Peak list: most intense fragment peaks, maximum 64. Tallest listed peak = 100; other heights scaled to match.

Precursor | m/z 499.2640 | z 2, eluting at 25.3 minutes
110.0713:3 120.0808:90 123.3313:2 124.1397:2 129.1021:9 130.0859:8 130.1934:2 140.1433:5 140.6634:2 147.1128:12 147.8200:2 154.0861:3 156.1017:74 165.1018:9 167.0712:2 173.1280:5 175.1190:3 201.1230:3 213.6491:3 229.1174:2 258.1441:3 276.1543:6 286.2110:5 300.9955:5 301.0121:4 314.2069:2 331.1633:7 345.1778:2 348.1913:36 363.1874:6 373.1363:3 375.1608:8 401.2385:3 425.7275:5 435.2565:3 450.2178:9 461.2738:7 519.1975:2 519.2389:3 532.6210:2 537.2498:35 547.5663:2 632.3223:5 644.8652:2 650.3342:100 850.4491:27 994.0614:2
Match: FK[Lactyl]LSSSEK (prob. 0.90)
Mods: lactylation on K2
Elemental formula: C44H72N10O16
Calculated monoisotopic mass: 996.5128 Da
Matched intensity: 72%
Backbone bonds with an ion: 7 of 7
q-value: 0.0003
From protein: Fatty acid-binding protein, muscle (LOC113201967, A0A6J1RYX2)
Measured neutral mass: 996.513 Da
Peak identities:
y6: 650.33
immonium F: 120.08
b2: 348.19
y5: 537.25
y7: 850.45
y1: 147.11
y4: 450.22
y1-H2O: 129.10
y1-NH3: 130.09
b2-NH3: 331.16
b3: 461.27
y3: 363.19
y2: 276.15
y6-H2O: 632.32
y7^2: 425.73
internal LS-CO: 173.13
internal K[Lactyl]L-CO: 286.21
y5-H2O: 519.24
internal K[Lactyl]LS: 401.24
internal LS: 201.12
y2-H2O: 258.14
internal K[Lactyl]L: 314.21
y3-H2O: 345.18

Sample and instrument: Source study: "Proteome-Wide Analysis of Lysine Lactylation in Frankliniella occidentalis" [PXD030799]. The sample comes from Frankliniella sp. BIOUG14947-G11. Sample conditions: material: whole insect; extract: anti-lactyllysine immunoaffinity enrichment. Peptides were produced with trypsin as the protease. The mass spectrometer used was Q Exactive HF, with HCD as the fragmentation method.